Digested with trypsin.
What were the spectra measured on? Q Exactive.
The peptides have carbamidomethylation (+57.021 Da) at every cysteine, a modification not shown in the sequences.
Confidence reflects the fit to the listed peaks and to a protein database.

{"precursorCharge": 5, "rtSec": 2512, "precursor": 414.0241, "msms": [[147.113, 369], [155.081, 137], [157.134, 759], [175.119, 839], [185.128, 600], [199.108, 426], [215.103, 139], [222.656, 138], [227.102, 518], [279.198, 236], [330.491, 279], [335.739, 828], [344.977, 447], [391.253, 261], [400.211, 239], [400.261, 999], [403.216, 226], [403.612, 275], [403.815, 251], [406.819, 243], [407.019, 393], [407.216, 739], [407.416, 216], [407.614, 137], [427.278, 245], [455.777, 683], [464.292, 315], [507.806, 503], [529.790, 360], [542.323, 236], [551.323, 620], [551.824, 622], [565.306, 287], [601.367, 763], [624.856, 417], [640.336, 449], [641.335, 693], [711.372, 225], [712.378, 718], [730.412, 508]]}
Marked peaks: 175.119 y1 | 222.656 y3++ | 279.198 y4++ | 335.739 y5++ | 400.261 y6++ | 464.292 y7++ | 507.806 y8++ | 551.323 y9++ | 624.856 y10++ | 427.278 y3-NH3 | 391.253 y6-H2O++ | 455.777 y7-NH3++ | 551.824 y9++ 13C
Best candidate: QAHHTDKFSSQELILRR
Chance of being right: 99%
Lower-ranked matches: none close
Mass error: +1.2 ppm | Cleavages seen: 9 of 16 | Neutral mass: 2065.084 Da | Residues the ladder does not order: Q1-K7, L15-R16